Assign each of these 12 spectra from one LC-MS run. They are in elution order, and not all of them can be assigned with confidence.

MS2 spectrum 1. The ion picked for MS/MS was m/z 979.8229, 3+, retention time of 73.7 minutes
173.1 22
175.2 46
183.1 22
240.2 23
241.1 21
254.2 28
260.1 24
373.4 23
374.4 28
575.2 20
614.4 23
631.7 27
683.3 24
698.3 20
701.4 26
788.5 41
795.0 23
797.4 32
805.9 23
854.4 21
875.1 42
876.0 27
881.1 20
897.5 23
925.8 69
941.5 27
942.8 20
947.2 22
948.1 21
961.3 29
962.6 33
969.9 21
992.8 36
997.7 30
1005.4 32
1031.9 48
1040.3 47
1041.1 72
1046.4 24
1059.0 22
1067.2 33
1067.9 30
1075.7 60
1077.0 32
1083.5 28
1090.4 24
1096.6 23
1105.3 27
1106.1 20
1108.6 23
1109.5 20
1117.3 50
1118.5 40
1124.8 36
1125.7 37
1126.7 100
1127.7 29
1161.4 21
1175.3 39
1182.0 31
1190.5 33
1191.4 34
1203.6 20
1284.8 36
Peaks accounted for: 175.2 [y1 +R]; 797.4 [y13++]; 1124.8 [y21++]; 1175.3 [y22++ +T]; 373.4 [b4]; 1090.4 [b12]; 1077.0 [b22++]; 1125.7 [b23++ +P]; 1182.0 [b24++ +L]; 961.3 [y18-H3PO4++]; 1040.3 [y20-H3PO4++]; 1075.7 [y21-H3PO4++]; 183.1 [b2-H2O]; 254.2 [b3-H2O]; 173.1 [a2]; 875.1 [y16-H3PO4++ or y15++]; 947.2 [p-H3PO4+++]
Sequence: LSATSQTAASATPGVAQSREGT[Phospho]PLENRR via the M+1 peak
Estimated probability: 45%
Competing matches: LSATSQTAASATPGVAQS[Phospho]REGTPLENRR via the M+1 peak, 45%
These differ only in where the modification sits.
Protein's organism: Saccharomyces cerevisiae

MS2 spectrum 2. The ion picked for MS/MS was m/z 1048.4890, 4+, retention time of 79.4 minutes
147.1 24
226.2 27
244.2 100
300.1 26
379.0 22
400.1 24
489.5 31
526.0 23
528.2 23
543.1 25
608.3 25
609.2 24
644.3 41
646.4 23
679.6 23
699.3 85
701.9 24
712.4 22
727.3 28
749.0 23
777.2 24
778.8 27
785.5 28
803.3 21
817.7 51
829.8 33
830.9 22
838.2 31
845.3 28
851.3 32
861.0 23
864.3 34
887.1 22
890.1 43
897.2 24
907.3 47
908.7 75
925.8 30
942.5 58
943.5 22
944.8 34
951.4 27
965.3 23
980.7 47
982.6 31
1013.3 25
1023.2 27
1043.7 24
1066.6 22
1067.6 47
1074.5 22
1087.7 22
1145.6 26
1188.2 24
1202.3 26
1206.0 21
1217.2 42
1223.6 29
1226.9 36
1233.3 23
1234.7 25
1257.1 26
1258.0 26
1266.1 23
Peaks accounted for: 147.1 [y1 +K]; 244.2 [y2 +P]; 644.3 [y6]; 845.3 [y8 +SN]; 942.5 [y9 +P]; 1223.6 [y12 +PLA]; 864.3 [b8]; 982.6 [b17++]; 890.1 [b23+++]; 1074.5 [b19-H3PO4++]; 226.2 [y2-H2O or b2-H2O]; 1043.7 [p-H2O++++]; 943.5 [y9 iso1]
Sequence: ENDTTTTTNTTLQDRRDS[Phospho]DNAVHAAASPLAPSNTPSDPK via the M+1 peak
Estimated probability: 30%
Competing matches: ENDT[Phospho]TTTTNTTLQDRRDSDNAVHAAASPLAPSNTPSDPK via the M+1 peak, 10%; ENDTTTTTNTTLQDRRDSDNAVHAAAS[Phospho]PLAPSNTPSDPK via the M+1 peak, 10%; ENDTT[Phospho]TTTNTTLQDRRDSDNAVHAAASPLAPSNTPSDPK via the M+1 peak, 10%
These differ only in where the modification sits.

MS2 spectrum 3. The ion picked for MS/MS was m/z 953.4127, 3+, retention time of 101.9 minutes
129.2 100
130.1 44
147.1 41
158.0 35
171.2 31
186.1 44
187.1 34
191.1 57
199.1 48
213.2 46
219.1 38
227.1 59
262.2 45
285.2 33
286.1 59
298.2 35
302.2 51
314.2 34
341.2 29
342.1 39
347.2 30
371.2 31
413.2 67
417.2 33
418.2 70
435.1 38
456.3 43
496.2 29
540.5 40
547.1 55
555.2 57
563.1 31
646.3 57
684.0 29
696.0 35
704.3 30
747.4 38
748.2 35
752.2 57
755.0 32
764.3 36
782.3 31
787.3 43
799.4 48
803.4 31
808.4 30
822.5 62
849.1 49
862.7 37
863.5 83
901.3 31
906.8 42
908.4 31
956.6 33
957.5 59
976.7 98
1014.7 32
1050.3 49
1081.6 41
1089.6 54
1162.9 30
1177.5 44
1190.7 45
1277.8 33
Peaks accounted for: 147.1 [y1 +K]; 262.2 [y2 +D]; 418.2 [y4 +GV]; 547.1 [y5 +E]; 747.4 [y7 +LS]; 219.1 [b2 +MS]; 435.1 [b4 +TD]; 191.1 [a2]; 496.2 [y14-H2O+++ or y9++]; 704.3 [y13++ or a7]
Sequence: MSTDPEADGIVAS[Phospho]PDDEGKDLSEGVDK via the M+1 peak
Estimated probability: 99%
Share of listed intensity explained: 16%; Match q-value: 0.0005; Protein's organism: Saccharomyces cerevisiae

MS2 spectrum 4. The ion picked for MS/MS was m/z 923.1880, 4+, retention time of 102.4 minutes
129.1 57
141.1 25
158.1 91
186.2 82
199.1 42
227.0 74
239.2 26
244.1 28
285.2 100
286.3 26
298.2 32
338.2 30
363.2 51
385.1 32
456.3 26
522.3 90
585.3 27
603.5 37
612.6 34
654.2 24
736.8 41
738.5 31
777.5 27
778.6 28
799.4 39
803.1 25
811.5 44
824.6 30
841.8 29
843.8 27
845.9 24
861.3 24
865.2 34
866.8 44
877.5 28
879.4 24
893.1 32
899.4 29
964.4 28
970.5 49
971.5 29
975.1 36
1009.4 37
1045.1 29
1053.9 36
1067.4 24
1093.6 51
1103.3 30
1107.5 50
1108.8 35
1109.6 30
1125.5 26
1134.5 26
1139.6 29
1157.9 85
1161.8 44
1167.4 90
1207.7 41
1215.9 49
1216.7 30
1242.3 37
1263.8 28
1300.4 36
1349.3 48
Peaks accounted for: 338.2 [y2 +YR]; 522.3 [y4 +LA]; 738.5 [y6 +TD]; 843.8 [y22+++]; 1300.4 [y23++ +A]; 964.4 [y26+++ +PPP]; 186.2 [b2 +NA]; 285.2 [b3 +V]; 799.4 [b8]; 1161.8 [b12]; 456.3 [b5-NH3]; 879.4 [b9-NH3]; 158.1 [a2]; 899.4 [y25-H3PO4+++ or y24+++]; 1125.5 [y9 or b22++]; 1215.9 [y21++ or y22-H3PO4++]
Sequence: NAVSTKPTPPPAPEASAES[Phospho]GLS[Phospho]SKVHSYTDLAYR via the M+1 peak
Estimated probability: 15%
Competing matches: NAVSTKPTPPPAPEASAESGLS[Phospho]S[Phospho]KVHSYTDLAYR via the M+1 peak, 10%; NAVSTKPTPPPAPEASAES[Phospho]GLSS[Phospho]KVHSYTDLAYR via the M+1 peak, 10%; NAVSTKPTPPPAPEAS[Phospho]AESGLS[Phospho]SKVHSYTDLAYR via the M+1 peak, 10%
These differ only in where the modification sits.

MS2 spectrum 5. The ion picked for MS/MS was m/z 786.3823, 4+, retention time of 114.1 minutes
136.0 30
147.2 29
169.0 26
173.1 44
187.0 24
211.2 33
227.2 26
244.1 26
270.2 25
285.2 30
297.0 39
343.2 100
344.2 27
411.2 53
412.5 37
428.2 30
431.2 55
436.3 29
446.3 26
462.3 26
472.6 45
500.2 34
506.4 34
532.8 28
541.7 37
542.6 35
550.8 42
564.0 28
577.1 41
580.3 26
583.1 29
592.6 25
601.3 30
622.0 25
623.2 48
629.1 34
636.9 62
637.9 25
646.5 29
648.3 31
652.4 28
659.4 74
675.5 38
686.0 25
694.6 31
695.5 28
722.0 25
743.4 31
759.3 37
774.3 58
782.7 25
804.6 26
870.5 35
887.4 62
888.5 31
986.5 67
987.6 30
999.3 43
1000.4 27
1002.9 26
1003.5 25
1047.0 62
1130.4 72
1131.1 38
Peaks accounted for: 147.2 [y1 +K]; 431.2 [y3 +QR]; 659.4 [y5 +ID]; 774.3 [y6 +D]; 887.4 [y7 +I]; 986.5 [y8 +V]; 1002.9 [y17++]; 1130.4 [y20++ +APS]; 343.2 [b3 +LND]; 999.3 [b27+++]; 285.2 [y2-H2O]; 888.5 [y7 iso1]; 987.6 [y8 iso1]
Sequence: LNDLSLEPAPSHDEQDGS[Phospho]GLVIDIDQRK via the M+1 peak
Estimated probability: 40%
Competing matches: LNDLSLEPAPS[Phospho]HDEQDGSGLVIDIDQRK via the M+1 peak, 30%; LNDLS[Phospho]LEPAPSHDEQDGSGLVIDIDQRK via the M+1 peak, 15%
These differ only in where the modification sits.
Protein's organism: Saccharomyces cerevisiae

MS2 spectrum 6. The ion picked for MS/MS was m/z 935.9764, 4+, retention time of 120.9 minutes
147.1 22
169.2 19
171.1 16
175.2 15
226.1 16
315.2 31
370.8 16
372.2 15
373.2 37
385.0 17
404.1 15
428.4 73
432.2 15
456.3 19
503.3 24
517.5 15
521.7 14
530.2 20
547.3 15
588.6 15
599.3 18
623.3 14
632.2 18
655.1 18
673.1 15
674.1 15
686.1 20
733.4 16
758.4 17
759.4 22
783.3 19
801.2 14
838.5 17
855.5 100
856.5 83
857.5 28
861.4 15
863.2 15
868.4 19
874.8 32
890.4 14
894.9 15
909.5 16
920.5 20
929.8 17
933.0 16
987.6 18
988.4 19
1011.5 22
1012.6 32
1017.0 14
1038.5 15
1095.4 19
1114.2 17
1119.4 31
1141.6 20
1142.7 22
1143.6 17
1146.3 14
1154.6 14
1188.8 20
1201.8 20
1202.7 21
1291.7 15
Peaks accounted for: 175.2 [y1 +R]; 547.3 [y4 +FPQ]; 758.4 [y6 +PN]; 855.5 [y7 +P]; 428.4 [y7++]; 1011.5 [y9 +GV]; 1142.7 [y10 +M]; 1017.0 [y18++]; 503.3 [b5]; 868.4 [b8 +ST[Phospho]P]; 1201.8 [b23++]; 838.5 [y7-NH3]; 169.2 [b2-NH3]; 1141.6 [b11-H2O]; 1119.4 [b22-H2O++]; 1143.6 [y10 iso1]
Sequence: GKSETST[Phospho]PPPPPPGLIAHQGPQFPVMGVPPNFPQR via the M+1 peak
Estimated probability: 45%
Competing matches: GKSETS[Phospho]TPPPPPPGLIAHQGPQFPVMGVPPNFPQR via the M+1 peak, 30%; GKS[Phospho]ETSTPPPPPPGLIAHQGPQFPVMGVPPNFPQR via the M+1 peak, 5%; GKSET[Phospho]STPPPPPPGLIAHQGPQFPVMGVPPNFPQR via the M+1 peak, 5%
These differ only in where the modification sits.
Protein's organism: Saccharomyces cerevisiae

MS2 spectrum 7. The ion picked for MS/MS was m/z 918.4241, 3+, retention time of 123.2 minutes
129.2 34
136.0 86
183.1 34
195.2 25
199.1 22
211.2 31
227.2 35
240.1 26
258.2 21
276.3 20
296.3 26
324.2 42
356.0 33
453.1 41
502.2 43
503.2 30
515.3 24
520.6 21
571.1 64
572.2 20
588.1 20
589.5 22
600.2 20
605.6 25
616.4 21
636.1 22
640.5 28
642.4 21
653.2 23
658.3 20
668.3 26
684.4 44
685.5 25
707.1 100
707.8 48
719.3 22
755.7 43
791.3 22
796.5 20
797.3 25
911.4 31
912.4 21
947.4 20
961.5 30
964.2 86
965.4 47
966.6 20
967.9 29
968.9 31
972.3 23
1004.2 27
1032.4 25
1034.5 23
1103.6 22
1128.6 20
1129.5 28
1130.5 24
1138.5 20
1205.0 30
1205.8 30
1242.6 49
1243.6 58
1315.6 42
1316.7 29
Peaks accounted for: 276.3 [y2 +EK]; 502.2 [y4 +PE]; 755.7 [y12++]; 211.2 [b2 +LP]; 1128.6 [b10]; 1242.6 [b11 +N]; 719.3 [b13++ +PP]; 129.2 [y1-H2O]; 258.2 [y2-H2O]; 571.1 [y5-H3PO4]; 684.4 [y6-H3PO4]; 797.3 [y7-H3PO4]; 658.3 [y11-H3PO4++]; 947.4 [b9-H2O]; 183.1 [a2]; 707.1 [y12-H3PO4++ or y11++]; 136.0 [Y immonium]; 572.2 [y5-H3PO4 iso1]; 685.5 [y6-H3PO4 iso1]
Sequence: LPPPTNEESYNPPEEYLLS[Phospho]PEEK via the M+1 peak
Estimated probability: 95%
Share of listed intensity explained: 35%; Protein's organism: Saccharomyces cerevisiae

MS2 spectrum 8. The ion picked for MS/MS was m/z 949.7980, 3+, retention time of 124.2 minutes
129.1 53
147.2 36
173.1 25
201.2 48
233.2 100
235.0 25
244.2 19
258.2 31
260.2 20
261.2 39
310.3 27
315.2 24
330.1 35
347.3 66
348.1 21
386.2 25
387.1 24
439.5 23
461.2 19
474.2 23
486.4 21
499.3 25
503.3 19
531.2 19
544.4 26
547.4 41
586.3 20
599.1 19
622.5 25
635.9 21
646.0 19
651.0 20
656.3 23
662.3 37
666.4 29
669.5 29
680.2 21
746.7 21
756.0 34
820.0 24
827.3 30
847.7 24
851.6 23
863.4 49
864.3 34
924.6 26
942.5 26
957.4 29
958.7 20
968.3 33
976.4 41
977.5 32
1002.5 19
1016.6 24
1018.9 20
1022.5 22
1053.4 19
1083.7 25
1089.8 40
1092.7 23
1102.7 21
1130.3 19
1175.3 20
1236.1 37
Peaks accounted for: 147.2 [y1 +K]; 260.2 [y2 +L]; 347.3 [y3 +S]; 547.4 [y5 +SI]; 662.3 [y6 +D]; 863.4 [y8 +SN]; 976.4 [y9 +L]; 1089.8 [y10 +L]; 261.2 [b2 +FL]; 461.2 [b4 +SL]; 474.2 [b8++]; 129.1 [y1-H2O]; 1016.6 [b9-H3PO4]; 820.0 [b14-H2O++]; 233.2 [a2]; 864.3 [y8 iso1]; 977.5 [y9 iso1]
Sequence: FLSLENRSS[Phospho]PDENSTLLSNDSISLK via the M+1 peak
Estimated probability: 75%
Competing matches: FLSLENRS[Phospho]SPDENSTLLSNDSISLK via the M+1 peak, 15%
These differ only in where the modification sits.
Protein's organism: Saccharomyces cerevisiae

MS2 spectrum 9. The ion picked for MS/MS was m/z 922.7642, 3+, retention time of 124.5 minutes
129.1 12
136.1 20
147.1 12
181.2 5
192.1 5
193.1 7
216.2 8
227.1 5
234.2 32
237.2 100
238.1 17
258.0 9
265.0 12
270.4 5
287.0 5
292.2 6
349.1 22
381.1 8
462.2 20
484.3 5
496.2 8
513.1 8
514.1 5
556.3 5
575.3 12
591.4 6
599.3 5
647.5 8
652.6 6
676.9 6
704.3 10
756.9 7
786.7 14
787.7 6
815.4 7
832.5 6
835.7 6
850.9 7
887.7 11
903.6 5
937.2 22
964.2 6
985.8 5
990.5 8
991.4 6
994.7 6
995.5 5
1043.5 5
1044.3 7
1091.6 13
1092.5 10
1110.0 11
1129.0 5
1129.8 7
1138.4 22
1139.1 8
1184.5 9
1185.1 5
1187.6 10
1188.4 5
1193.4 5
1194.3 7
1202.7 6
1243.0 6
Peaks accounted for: 147.1 [y1 +K]; 234.2 [y2 +S]; 349.1 [y3 +D]; 462.2 [y4 +L]; 575.3 [y5 +L]; 704.3 [y6 +E]; 832.5 [y7 +Q]; 903.6 [y8 +A]; 990.5 [y9 +S]; 1091.6 [y10 +T]; 1043.5 [y19++]; 265.0 [b2 +TY]; 129.1 [y1-H2O]; 216.2 [y2-H2O]; 815.4 [y7-NH3]; 786.7 [y15-H3PO4++]; 887.7 [y17-H3PO4++]; 937.2 [y18-H3PO4++]; 994.7 [y19-H3PO4++]; 1110.0 [y21-H3PO4++]; 237.2 [a2]; 136.1 [Y immonium]; 991.4 [y9 iso1]; 1092.5 [y10 iso1]
Sequence: TYQGTEDVSDARS[Phospho]AITSAQELLDSK via the M+1 peak
Estimated probability: 85%
Competing matches: TYQGTEDVS[Phospho]DARSAITSAQELLDSK via the M+1 peak, 10%
These differ only in where the modification sits.
Share of listed intensity explained: 58%; Protein's organism: Saccharomyces cerevisiae

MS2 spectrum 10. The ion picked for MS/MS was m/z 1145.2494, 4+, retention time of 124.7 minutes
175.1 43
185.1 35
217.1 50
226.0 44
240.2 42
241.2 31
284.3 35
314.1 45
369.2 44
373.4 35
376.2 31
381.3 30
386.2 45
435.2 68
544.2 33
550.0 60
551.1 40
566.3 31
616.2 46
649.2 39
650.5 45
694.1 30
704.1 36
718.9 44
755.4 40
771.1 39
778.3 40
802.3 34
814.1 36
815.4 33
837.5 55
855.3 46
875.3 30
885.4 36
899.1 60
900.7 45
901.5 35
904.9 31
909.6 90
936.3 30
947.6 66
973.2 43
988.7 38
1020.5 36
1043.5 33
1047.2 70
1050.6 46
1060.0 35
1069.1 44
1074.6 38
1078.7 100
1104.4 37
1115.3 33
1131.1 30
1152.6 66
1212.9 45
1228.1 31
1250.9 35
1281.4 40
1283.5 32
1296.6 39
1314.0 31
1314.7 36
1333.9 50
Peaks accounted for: 175.1 [y1 +R]; 435.2 [y3 +ME]; 550.0 [y4 +D]; 649.2 [y5 +V]; 778.3 [y6 +E]; 1152.6 [y9 +DQM]; 1283.5 [y32+++]; 185.1 [b2 +AI]; 1047.2 [b19++]; 1104.4 [b20++ +D]; 1296.6 [b13-H3PO4]; 1281.4 [y10 or b12]
Sequence: AISEESLS[Phospho]PSEAIANRDQNDTTEIQEQQMEDQMEVDMER via the M+1 peak
Estimated probability: 40%
Competing matches: AIS[Phospho]EESLSPSEAIANRDQNDTTEIQEQQMEDQMEVDMER via the M+1 peak, 20%; AISEES[Phospho]LSPSEAIANRDQNDTTEIQEQQMEDQMEVDMER via the M+1 peak, 15%; AISEESLSPS[Phospho]EAIANRDQNDTTEIQEQQMEDQMEVDMER via the M+1 peak, 5%
These differ only in where the modification sits.
Protein's organism: Saccharomyces cerevisiae

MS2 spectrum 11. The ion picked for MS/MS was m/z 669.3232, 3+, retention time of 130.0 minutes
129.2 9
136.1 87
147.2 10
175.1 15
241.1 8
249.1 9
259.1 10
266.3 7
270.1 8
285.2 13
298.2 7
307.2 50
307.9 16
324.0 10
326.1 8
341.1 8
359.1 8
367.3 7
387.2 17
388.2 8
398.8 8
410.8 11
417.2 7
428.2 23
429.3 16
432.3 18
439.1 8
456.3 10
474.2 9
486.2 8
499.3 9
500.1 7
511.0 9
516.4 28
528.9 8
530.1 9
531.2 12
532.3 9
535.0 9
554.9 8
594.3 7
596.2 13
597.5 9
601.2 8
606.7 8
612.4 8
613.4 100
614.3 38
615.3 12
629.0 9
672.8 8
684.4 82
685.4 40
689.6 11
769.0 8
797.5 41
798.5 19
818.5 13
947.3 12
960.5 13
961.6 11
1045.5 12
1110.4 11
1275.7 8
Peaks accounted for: 175.1 [y1 +R]; 387.2 [y3 +VI]; 516.4 [y4 +E]; 613.4 [y5 +P]; 307.2 [y5++]; 684.4 [y6 +A]; 797.5 [y7 +I]; 960.5 [y8 +Y]; 530.1 [b4]; 1045.5 [b9]; 270.1 [y2-H2O]; 499.3 [y4-NH3]; 285.2 [b3-H3PO4]; 531.2 [b5-H3PO4]; 266.3 [b5-H3PO4++]; 947.3 [b9-H3PO4]; 474.2 [b9-H3PO4++]; 1110.4 [b10-H3PO4]; 612.4 [b11-H3PO4++]; 136.1 [Y immonium]; 614.3 [y5 iso1]; 685.4 [y6 iso1]; 798.5 [y7 iso1]
Sequence: T[Phospho]NSFVGTEEYIAPEVIR via the M+1 peak
Estimated probability: 85%
Competing matches: TNS[Phospho]FVGTEEYIAPEVIR via the M+1 peak, 10%
These differ only in where the modification sits.
Share of listed intensity explained: 61%

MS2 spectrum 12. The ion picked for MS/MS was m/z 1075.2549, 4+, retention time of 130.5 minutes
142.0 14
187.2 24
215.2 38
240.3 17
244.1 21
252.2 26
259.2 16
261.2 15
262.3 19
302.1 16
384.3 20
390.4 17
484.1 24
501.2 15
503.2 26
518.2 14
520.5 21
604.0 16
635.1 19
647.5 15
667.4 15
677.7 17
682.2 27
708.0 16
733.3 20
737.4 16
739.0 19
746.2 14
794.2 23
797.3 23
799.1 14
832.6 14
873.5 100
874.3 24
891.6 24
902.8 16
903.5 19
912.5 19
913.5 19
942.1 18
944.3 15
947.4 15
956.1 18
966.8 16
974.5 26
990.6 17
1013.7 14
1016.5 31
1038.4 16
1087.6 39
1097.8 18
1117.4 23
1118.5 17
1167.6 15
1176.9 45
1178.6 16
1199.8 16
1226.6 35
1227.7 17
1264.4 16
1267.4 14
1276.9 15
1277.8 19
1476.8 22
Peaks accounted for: 262.3 [y2 +DK]; 390.4 [y3 +K]; 647.5 [y5 +EQ]; 873.5 [y7 +PE]; 974.5 [y8 +T]; 1087.6 [y9 +L]; 1476.8 [y12 +PYE]; 739.0 [y12++]; 1226.6 [y22++]; 215.2 [b2 +IT]; 302.1 [b3 +S]; 947.4 [b9]; 1016.5 [b10-H2O]; 187.2 [a2]; 518.2 [y4 or b10++]
Sequence: ITSGSEDKEST[Phospho]PATFITGGDAFNSVDIPYELTPEEQKDK via the M+1 peak
Estimated probability: 35%
Competing matches: ITSGSEDKESTPAT[Phospho]FITGGDAFNSVDIPYELTPEEQKDK via the M+1 peak, 15%; ITSGSEDKES[Phospho]TPATFITGGDAFNSVDIPYELTPEEQKDK via the M+1 peak, 15%; ITSGS[Phospho]EDKESTPATFITGGDAFNSVDIPYELTPEEQKDK via the M+1 peak, 5%
These differ only in where the modification sits.

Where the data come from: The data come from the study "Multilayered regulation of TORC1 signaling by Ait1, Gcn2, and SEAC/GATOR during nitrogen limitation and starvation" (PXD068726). Species: Saccharomyces cerevisiae. The sample was digested using trypsin. MS instrument: Orbitrap Fusion Lumos. Fragments were measured at unit resolution, so match them within 0.5 m/z.